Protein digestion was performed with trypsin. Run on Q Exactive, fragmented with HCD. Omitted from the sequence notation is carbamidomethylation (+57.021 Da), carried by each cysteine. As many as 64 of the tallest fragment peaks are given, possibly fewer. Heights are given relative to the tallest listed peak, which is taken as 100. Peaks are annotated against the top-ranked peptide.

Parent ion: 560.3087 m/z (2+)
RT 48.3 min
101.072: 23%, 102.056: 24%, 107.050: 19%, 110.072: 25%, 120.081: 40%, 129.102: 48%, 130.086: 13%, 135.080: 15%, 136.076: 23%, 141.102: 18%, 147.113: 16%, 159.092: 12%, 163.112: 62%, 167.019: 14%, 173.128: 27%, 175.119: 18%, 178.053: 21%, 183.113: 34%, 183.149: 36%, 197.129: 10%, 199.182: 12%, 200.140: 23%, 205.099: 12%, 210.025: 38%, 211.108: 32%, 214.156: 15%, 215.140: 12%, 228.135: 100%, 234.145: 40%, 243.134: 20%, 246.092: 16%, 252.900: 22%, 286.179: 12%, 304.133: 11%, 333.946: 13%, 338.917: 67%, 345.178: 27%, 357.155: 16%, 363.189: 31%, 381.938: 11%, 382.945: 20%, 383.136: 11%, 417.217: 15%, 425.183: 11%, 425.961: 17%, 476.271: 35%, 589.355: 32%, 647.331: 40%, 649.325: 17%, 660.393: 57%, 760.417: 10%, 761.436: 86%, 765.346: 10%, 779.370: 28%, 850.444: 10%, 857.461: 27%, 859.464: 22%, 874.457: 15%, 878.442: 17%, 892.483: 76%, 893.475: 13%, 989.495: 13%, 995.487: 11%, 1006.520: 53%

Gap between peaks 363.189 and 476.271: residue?
Gap of 113.082 observed, consistent with residue mass 113.084 for leucine or isoleucine (L/I).

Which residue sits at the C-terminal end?
It is lysine (K).

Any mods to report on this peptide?
No modification to report.

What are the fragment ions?
147.113 y1 +K, 234.145 y2 +S, 363.189 y3 +E, 476.271 y4 +I, 589.355 y5 +L, 660.393 y6 +A, 761.436 y7 +T, 892.483 y8 +M, 1006.520 y9 +N, 228.135 b2 +IN, 129.102 y1-H2O, 130.086 y1-NH3, 345.178 y3-H2O, 286.179 y5-H2O++, 989.495 y9-NH3, 211.108 b2-NH3, 200.140 a2, 304.133 int MTA, 417.217 int MTAL, 102.056 immonium E

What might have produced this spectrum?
{"INMTALIESK": 0.99}
Probable co-eluting peptide: NGGQIYSVPIGGMVQR, charge 3, m/z 559.29; its peaks: 175.119 y1, 357.155 b4, 647.331 y6, 760.417 y7, 857.461 y8